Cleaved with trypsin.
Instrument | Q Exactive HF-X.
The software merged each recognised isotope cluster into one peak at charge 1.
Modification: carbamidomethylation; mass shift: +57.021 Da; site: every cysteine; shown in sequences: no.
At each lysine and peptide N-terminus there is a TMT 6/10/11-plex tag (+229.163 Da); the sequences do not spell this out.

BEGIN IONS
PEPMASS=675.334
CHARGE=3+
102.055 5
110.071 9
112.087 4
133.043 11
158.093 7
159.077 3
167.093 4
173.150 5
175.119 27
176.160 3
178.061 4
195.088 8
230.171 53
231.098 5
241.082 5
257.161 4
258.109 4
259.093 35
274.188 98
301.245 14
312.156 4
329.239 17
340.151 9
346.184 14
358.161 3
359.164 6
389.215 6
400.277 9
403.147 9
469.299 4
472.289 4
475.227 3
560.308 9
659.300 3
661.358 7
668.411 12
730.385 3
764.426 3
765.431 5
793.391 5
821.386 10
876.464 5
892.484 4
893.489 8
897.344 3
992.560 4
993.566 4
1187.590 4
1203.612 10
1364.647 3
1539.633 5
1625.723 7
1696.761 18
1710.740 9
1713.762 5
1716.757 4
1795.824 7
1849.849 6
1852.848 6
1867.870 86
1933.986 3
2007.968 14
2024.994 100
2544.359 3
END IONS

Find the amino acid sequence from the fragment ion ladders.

With m/z 675.334 and charge 3+, the precursor has a neutral mass of 2022.980 Da.

y series, reading in from the C-terminus, initial value water plus a proton (19.018):
y1 175.119: +156.101 = R
y? 346.184: +171.065 = a gap (could be G + N, in either order)
y? 475.227: +129.043 = E
y? 1203.612: +728.385 = an unassigned stretch
Beyond the last y ion, up to the whole peptide (MH+): 820.38 = an unassigned stretch

b ions, from the N-terminus, starting at a proton (1.007):
b1 329.239: +328.232 = V with the terminal +229.16
b2 400.277: +71.038 = A
b3 560.308: +160.031 = C(+57.02)
b4 661.358: +101.050 = T
b5 821.386: +160.028 = C(+57.02)

Reading, N- to C-terminus: VACTC<728.385>E<171.065>R (unresolved stretches are given as masses).

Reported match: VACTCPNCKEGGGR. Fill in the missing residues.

728.385 Da is PNC(cam)K(tmt), whose residues add up to 728.384.
171.065 Da is GGG, whose residues add up to 171.064.
Its calculated mass is 2022.980 Da, and the precursor gives 2022.980.

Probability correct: 99%
Ions assigned:
| m/z | ion |
|---|---|
| 102.06 | imm E |
| 112.09 | imm R-NH3 |
| 133.04 | imm C(cam) |
| 158.09 | y1-NH3 |
| 175.12 | y1 |
| 230.17 | cleaved tag |
| 301.25 | a1 |
| 329.24 | b1 |
| 346.18 | y4 |
| 400.28 | b2 |
| 475.23 | y5 |
| 560.31 | b3 |
| 661.36 | b4 |
| 793.39 | a5 |
| 821.39 | b5 |
| 1203.61 | y9 |